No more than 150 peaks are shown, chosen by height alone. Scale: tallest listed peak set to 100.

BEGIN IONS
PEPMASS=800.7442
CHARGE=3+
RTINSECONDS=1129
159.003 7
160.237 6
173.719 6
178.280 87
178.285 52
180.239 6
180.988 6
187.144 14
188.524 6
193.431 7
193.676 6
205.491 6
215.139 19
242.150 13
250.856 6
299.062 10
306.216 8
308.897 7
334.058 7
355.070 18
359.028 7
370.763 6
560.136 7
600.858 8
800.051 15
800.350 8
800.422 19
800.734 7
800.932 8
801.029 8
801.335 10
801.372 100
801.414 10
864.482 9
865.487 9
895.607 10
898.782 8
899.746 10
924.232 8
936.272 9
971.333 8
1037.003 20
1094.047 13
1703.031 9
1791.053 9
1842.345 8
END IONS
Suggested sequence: TLIYLSNKEEDTEYEQAILK
Match confidence: 0.60
Interpreted peaks:
y3++: 187.144
b2: 215.139
y7: 864.482
y7 M+1: 865.487
y17++: 1037.003

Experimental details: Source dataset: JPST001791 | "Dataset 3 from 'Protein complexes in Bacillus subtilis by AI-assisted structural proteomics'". Species sampled: Bacillus subtilis subsp. subtilis str. 168. Sample conditions: strain: 168; material: cells, soluble proteome; treatment: in-cell crosslinking with DSSO; extract: crosslinked peptides enriched by cation exchange and size exclusion chromatography. The sample was digested using trypsin. Run on Orbitrap Fusion Lumos.